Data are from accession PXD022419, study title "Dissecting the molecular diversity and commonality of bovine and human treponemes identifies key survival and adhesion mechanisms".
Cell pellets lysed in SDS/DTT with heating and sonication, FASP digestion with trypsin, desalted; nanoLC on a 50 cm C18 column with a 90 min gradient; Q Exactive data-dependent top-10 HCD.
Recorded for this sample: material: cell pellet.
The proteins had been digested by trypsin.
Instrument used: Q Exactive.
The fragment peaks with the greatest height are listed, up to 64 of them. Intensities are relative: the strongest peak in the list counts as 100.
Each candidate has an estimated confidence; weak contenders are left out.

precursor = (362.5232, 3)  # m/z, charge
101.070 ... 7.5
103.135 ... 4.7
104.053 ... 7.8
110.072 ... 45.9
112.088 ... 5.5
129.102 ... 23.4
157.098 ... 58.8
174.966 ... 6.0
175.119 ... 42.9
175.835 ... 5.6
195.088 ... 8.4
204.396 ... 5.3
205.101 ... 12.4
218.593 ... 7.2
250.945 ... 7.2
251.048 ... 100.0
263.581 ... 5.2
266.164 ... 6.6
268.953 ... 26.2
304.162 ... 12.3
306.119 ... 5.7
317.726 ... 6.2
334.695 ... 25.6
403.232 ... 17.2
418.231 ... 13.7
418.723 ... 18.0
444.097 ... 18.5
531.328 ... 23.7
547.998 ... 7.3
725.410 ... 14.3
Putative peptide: TMQGHKVER (high, 99%)
PTMs: none
Elemental formula: C44H76N16O14S
Monoisotopic mass: 1084.5448 Da
Mass error: +2.8 ppm
Matched intensity: 48%
Backbone bonds with an ion: 6 of 8
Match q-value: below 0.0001
Source protein: Isoleucine--tRNA ligase (ileS, A0AAE6ITW3)
Location: 73-81
Observed mass: 1084.548 Da
Order taken from the database: T1-Q3
Explained peaks: immonium H (110.072), y1 (175.119), y5²⁺ (334.695), y4 (531.328), y7-NH3²⁺ (418.723), y3 (403.232), y6 (725.410), y7-H2O²⁺ (418.231), a2 (205.101), y2 (304.162), GH internal (195.088), immonium M (104.053), immonium Q (101.070), y4²⁺ (266.164), immonium R-NH3 (112.088)